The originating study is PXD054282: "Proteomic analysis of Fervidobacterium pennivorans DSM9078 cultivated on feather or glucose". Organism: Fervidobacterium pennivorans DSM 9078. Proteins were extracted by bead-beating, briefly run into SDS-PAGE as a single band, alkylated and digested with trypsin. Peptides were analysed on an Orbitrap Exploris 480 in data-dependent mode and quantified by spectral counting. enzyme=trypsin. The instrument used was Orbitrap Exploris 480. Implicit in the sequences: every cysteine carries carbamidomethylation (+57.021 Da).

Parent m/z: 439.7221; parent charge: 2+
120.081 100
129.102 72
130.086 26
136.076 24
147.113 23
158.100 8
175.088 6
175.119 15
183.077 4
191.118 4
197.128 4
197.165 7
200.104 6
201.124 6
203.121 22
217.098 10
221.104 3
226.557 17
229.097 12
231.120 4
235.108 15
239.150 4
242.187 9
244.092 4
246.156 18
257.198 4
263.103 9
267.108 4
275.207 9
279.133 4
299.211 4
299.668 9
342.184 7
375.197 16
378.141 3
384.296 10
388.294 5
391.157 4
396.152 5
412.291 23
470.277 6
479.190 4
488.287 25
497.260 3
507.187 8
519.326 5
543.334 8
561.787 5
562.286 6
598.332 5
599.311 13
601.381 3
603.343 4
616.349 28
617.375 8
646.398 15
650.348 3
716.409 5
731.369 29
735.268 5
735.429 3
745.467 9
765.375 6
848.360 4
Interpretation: FDQLEAR
Assignment confidence: 0.99
Runners-up: -
Molecular formula: C38H59N11O13
Organism: Fervidobacterium pennivorans
Precursor neutral mass: 877.430 Da
Residues the ladder does not order: none
Ions assigned: 120.081 = immonium F; 731.369 = y6; 616.349 = y5; 488.287 = y4; 246.156 = y2; 375.197 = y3; 235.108 = a2; 175.119 = y1; 599.311 = y5-NH3; 263.103 = b2; 299.668 = y5-H2O++; 470.277 = y4-H2O; 598.332 = y5-H2O; 391.157 = b3